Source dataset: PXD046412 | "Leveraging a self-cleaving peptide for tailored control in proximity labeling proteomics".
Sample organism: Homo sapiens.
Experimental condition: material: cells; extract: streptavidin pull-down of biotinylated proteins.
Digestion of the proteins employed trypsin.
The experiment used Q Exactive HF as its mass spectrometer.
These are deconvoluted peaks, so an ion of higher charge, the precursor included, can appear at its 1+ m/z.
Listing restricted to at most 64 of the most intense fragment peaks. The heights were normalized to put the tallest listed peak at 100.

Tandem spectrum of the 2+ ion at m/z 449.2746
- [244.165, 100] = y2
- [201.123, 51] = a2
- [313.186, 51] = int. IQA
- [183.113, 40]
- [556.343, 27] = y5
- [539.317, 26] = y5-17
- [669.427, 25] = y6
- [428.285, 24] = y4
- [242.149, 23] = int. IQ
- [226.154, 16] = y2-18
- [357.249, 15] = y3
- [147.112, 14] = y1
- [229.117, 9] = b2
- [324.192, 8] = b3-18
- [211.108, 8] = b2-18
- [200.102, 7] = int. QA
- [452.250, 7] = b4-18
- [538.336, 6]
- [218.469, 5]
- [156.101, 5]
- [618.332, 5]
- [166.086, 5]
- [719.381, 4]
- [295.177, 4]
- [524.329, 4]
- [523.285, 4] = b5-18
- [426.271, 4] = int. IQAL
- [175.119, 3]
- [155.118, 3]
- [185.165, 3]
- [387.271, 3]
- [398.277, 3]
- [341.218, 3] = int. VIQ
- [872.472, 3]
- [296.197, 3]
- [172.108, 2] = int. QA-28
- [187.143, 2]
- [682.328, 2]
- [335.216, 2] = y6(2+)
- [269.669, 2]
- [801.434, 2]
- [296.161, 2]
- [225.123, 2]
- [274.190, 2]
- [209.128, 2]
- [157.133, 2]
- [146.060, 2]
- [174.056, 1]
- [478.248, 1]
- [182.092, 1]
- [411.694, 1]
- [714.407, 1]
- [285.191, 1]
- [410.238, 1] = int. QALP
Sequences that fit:
* EVIQALPK: 0.99
PTMs: none; Theoretical neutral mass: 896.5331 Da; Precursor error: +1.7 ppm; Intensity explained: 77%; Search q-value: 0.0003; Organism: Homo sapiens